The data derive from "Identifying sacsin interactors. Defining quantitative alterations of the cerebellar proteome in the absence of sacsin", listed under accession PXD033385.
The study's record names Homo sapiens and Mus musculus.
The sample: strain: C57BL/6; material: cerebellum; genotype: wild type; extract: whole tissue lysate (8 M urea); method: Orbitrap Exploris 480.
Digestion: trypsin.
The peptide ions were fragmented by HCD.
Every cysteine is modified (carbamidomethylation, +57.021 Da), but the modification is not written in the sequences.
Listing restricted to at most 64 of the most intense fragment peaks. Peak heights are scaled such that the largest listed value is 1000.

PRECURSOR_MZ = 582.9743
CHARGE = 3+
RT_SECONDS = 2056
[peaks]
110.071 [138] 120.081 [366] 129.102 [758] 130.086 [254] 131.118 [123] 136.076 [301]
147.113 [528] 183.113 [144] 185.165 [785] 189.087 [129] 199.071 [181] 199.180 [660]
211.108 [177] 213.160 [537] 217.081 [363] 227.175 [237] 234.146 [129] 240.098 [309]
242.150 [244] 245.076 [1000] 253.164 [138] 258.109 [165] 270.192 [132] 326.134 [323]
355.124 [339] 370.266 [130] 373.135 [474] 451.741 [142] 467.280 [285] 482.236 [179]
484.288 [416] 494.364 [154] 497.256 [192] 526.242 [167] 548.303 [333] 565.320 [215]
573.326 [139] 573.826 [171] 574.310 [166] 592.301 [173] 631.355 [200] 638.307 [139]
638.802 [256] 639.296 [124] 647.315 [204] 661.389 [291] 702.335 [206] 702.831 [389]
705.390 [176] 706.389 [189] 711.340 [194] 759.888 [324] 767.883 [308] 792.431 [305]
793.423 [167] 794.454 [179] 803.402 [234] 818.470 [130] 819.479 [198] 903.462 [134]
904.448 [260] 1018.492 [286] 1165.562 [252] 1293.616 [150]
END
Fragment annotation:
147.113,y1
631.355,y5
803.402,y7
904.448,y8
1018.492,y9
1165.562,y10
1293.616,y11
647.315,y11^2+
711.340,y12^2+
767.883,y13^2+
213.160,b2
129.102,y1-H2O
130.086,y1-NH3
638.307,y11-H2O^2+
638.802,y11-NH3^2+
702.335,y12-H2O^2+
702.831,y12-NH3^2+
185.165,a2
120.081,imm(F)
Peptide: VLLQQFNTGDERAQK
Est. probability: 99%
Formula: C75H123N23O25; Precursor mass error: -2.8 ppm; Intensity explained: 37%; Bond coverage: 9 of 14; Observed mass: 1745.901 Da